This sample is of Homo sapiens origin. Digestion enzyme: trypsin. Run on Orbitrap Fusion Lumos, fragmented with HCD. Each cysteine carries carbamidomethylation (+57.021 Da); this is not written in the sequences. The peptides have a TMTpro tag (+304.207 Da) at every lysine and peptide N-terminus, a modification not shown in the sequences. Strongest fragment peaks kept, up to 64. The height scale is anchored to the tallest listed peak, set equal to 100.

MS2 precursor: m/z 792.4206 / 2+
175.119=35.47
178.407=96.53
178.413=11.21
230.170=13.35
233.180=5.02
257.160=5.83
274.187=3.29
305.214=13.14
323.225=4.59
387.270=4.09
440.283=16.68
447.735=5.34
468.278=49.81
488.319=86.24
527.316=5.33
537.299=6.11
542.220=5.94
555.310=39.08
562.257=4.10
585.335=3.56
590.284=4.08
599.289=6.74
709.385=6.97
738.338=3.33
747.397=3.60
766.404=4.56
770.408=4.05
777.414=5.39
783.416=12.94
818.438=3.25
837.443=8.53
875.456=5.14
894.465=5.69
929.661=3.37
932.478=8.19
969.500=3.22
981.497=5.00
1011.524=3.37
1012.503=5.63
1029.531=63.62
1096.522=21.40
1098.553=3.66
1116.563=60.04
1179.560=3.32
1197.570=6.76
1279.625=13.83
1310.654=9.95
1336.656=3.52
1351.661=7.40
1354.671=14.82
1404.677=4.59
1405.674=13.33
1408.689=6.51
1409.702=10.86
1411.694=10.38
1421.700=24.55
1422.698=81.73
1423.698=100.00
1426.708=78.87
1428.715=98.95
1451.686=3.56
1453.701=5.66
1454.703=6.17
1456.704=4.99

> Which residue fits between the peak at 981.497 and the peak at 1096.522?
The residue matching the gap of 115.025 is aspartate (D), residue mass 115.027.

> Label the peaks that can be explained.
175.12 [y1]; 257.16 [y2-NH3]; 274.19 [y2]; 305.21 [whole tag]; 387.27 [y3]; 440.28 [a1]; 468.28 [b1]; 488.32 [y4]; 527.32 [a2]; 537.30 [b2-H2O]; 555.31 [b2]; 585.34 [y5-H2O]; 709.39 [b4]; 747.40 [y7]; 766.40 [b5]; 783.42 [parent-H2O++]; 818.44 [y8]; 837.44 [b6]; 875.46 [y9]; 894.47 [b7]; 932.48 [y10]; 981.50 [b8]; 1011.52 [y11-H2O]; 1012.50 [y11-NH3]; 1029.53 [y11]; 1096.52 [b9]; 1098.55 [y12-H2O]; 1116.56 [y12]; 1179.56 [b10-H2O]; 1197.57 [b10]; 1310.65 [b11]

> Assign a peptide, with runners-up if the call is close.
YSPGGAGSDTLVR - 99%

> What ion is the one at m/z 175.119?
The annotation at m/z 175.119 is y1, which stands for the last residue (R), charge 1+.